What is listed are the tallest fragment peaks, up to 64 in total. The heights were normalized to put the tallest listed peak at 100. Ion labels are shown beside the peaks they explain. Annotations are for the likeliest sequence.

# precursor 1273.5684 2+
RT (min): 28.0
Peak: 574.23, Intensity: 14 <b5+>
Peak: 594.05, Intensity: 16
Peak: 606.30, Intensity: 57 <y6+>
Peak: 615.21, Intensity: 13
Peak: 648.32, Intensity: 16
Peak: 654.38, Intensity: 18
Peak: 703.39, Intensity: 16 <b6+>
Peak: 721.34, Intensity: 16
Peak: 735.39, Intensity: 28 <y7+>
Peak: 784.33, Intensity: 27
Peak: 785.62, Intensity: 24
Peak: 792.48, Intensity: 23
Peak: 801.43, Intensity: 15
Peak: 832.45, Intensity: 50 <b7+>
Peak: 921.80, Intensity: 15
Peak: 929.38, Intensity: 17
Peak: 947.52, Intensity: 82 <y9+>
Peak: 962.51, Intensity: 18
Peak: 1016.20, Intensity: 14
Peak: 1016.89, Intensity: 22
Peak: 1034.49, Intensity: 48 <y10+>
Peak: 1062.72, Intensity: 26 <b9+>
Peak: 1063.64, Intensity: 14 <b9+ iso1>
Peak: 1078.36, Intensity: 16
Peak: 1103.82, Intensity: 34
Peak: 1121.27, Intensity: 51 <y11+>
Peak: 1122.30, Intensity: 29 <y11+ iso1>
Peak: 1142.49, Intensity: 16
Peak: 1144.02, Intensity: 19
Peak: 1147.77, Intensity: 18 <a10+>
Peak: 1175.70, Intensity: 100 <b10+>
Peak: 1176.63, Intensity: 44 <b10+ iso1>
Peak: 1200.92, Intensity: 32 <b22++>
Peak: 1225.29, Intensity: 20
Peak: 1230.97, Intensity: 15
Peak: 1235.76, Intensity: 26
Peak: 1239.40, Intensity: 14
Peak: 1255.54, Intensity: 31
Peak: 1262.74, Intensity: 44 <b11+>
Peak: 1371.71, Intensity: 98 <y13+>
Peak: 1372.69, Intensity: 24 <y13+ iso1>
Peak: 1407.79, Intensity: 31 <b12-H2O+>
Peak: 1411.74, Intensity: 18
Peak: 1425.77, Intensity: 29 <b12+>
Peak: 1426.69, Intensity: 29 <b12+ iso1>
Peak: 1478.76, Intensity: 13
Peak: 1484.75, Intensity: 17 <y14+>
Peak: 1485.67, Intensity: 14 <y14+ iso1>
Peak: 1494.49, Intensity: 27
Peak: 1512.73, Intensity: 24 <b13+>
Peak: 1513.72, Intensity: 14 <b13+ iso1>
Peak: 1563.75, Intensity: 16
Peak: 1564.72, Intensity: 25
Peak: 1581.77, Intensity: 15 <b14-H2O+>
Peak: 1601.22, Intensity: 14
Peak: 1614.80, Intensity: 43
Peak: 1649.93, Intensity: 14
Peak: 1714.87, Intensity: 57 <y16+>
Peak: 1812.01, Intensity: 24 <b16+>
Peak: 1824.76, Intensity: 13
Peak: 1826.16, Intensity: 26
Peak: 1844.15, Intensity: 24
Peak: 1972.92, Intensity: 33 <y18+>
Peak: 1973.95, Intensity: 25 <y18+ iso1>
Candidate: GLEHHEETELSYSSPDESGEVSK
Confidence: 0.99
PTMs: none
Molecular formula: C106H160N28O45
Explained intensity: 62%
Protein's organism: Cutibacterium granulosum

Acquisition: Sample origin: Cutibacterium granulosum DSM 20700. Proteins were cut into peptides with trypsin. Run on Orbitrap Fusion Lumos, fragmented with CID. Fragment m/z values are accurate only to about 0.5.